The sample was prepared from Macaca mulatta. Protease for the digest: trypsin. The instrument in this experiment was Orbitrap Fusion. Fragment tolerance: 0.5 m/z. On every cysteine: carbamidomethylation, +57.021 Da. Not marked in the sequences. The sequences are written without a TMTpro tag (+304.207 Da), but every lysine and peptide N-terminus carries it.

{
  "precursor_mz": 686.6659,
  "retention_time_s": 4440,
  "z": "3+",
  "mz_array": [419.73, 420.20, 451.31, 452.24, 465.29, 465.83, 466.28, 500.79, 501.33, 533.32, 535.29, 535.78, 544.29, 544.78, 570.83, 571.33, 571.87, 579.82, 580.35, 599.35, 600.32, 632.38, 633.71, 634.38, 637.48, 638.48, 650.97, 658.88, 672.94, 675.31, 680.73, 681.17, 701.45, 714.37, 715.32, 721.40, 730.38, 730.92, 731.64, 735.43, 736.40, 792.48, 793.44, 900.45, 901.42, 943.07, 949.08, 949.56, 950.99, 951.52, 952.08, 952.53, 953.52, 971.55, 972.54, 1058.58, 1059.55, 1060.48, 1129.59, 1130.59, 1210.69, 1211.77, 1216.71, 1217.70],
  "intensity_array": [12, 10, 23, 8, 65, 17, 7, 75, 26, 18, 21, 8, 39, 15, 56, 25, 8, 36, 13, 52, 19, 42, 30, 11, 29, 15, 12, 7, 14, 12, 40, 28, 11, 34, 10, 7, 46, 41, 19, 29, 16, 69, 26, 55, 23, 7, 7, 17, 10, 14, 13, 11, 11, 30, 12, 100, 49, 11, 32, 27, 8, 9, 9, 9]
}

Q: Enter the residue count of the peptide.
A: It contains 14 residues.

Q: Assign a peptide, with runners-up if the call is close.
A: EVVCHASAWDFYNR
Probability: 0.99

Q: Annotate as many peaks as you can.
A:
ion	m/z
y3	452.24
b5++	465.29
b6++	500.79
b2	533.32
b7-H2O++	535.29
b7++	544.29
b8-H2O++	570.83
b8++	579.82
y4	599.35
y4 isotope	600.32
b3	632.38
y10++	633.71
b9++	672.94
parent-H2O+++	680.73
y5	714.37
y5 isotope	715.32
b10-H2O++	721.40
b10++	730.38
b4	792.48
b4 isotope	793.44
y6	900.45
y6 isotope	901.42
y7	971.55
y7 isotope	972.54
y8	1058.58
y8 isotope	1059.55
y9	1129.59
y9 isotope	1130.59

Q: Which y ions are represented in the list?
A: y3, y4, y5, y6, y7, y8, y9 and y10.

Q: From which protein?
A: Angiotensin-converting enzyme (ACE, A0A1D5R9B8), residues 357 to 370; the same sequence is also encoded elsewhere (other genes: 1).

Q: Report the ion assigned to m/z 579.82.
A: The peak at m/z 579.82 is b8++: the first 8 residues (EVVCHASA), charge 2+.